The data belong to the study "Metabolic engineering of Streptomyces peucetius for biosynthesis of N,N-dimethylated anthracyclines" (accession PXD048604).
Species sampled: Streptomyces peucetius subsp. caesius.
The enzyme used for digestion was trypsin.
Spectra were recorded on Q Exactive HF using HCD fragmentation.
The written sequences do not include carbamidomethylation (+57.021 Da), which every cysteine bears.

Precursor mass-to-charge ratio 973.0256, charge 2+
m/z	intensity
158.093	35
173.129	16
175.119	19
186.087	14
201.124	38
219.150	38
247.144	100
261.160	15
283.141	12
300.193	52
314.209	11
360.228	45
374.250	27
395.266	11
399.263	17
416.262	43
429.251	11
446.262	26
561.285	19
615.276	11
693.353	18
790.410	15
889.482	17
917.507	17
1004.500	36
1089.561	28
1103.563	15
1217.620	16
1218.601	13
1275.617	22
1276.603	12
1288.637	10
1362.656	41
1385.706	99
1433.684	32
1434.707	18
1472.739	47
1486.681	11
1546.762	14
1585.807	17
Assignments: {"158.09": "y1-NH3+", "173.13": "a2+", "175.12": "y1+", "201.12": "b2+", "300.19": "b3+", "399.26": "b4+", "416.26": "y4+", "917.51": "y9+", "1089.56": "y11+", "1218.60": "y12+", "1275.62": "y13+", "1362.66": "y14+", "1433.68": "y15+", "1546.76": "y16+"}
Hits: {"TVVVLASGEGDTALTDGLAR": "90%"}
Mods: none | Elemental formula: C82H141N23O31 | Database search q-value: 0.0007 | Measured neutral mass: 1944.037 Da | Order not shown by the fragments: T1-V2, G10-D11, T12-D16, G17-A19
Another precursor seems to contribute: VFLLSPANVDVTAEDKAR, 2+, precursor 973.02. Ions: b2+ 247.14, b3+ 360.23, y3+ 374.25, y7+ 790.41, y9+ 1004.50, y11+ 1217.62, y13+ 1385.71, y14+ 1472.74